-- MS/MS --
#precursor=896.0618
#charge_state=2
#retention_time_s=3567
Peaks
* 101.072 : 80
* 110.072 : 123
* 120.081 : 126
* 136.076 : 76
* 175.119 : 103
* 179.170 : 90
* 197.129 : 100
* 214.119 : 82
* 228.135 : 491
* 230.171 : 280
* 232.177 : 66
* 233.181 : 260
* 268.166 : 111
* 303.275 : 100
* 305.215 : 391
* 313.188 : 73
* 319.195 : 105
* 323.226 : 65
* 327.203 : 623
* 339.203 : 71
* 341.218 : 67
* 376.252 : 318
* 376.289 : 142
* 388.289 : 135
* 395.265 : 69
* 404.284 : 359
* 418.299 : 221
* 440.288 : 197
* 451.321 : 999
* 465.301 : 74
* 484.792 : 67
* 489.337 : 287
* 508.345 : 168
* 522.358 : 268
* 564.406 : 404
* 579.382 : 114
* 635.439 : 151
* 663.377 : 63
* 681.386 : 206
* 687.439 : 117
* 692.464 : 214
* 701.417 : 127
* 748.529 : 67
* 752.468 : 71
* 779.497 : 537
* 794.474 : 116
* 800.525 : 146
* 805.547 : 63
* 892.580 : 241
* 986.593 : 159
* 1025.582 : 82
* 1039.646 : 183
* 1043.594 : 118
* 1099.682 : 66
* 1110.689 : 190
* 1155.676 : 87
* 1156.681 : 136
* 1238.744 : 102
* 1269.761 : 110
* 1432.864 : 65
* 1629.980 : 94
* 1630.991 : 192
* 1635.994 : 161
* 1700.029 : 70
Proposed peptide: INVLLQAFISQLK[TMTpro] (high, 99%)
Formula: C78[13C]7H144N18[15N]2O21
Matched intensity: 44%
Source protein: U5 small nuclear ribonucleoprotein 200 kDa helicase (SNRNP200, O75643)
Species: Homo sapiens
Observed mass: 1790.109 Da
Order not shown by the fragments: I1-N2
Peak labels: y(1) = 451.321 | y(2) = 564.406 | y(3) = 692.464 | y(4) = 779.497 | y(5) = 892.580 | y(6) = 1039.646 | y(7) = 1110.689 | y(8) = 1238.744 | b(2) = 228.135 | b(3) = 327.203 | b(4) = 440.288 | b(7) = 752.468 | internal LQA = 313.188 | imm. Q = 101.072 | imm. F = 120.081 | cleaved tag = 305.215

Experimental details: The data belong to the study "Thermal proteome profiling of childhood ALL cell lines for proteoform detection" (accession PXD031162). This sample is of Homo sapiens origin. Conditions of this sample: material: cells; health: childhood B cell precursor acute lymphoblastic leukemia; extract: soluble protein after heat treatment; fraction: 56. Protease for the digest: trypsin. Instrument = Q Exactive HF; fragmentation = HCD.